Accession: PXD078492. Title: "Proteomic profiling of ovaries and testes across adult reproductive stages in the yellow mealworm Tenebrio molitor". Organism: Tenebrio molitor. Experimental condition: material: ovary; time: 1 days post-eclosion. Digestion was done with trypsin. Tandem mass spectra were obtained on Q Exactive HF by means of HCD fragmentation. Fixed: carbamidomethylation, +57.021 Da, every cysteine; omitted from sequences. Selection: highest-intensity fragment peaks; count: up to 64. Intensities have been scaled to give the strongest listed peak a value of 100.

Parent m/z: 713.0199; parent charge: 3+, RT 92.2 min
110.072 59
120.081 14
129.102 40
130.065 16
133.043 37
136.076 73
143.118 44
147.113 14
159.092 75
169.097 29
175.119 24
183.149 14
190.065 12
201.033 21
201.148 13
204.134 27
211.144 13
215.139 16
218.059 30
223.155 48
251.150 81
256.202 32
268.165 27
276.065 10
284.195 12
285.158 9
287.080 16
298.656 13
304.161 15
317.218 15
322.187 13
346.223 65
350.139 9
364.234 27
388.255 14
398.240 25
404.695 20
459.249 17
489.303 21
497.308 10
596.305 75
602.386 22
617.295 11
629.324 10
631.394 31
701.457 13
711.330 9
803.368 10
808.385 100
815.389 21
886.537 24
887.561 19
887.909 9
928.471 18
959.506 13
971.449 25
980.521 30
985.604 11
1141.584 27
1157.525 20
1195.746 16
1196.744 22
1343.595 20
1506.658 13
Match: HLLPAVYGEWYPDHHFR 99%
PTMs: none
Calculated mass: 2136.0330 Da
Error: +2.3 ppm
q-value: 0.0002
Measured neutral mass: 2136.038 Da
Residues the ladder does not order: H1-L2, P4-A5, G8-E9
Peak identities: H immonium at 110.072 | F immonium at 120.081 | Y immonium at 136.076 | W immonium at 159.092 | internal PA at 169.097 | y1+ at 175.119 | internal LP-CO at 183.149 | internal LP at 211.144 | a2+ at 223.155 | b2+ at 251.150 | internal PAV at 268.165 | y4++ at 298.656 | y2+ at 322.187 | b3-H2O+ at 346.223 | b3+ at 364.234 | y6++ at 404.695 | y3+ at 459.249 | y4+ at 596.305 | internal PAVYGE at 617.295 | b6+ at 631.394 | y5+ at 711.330 | y12++ at 803.368 | y6+ at 808.385 | y7+ at 971.449 | b9+ at 980.521 | y8+ at 1157.525 | y10+ at 1343.595 | y11+ at 1506.658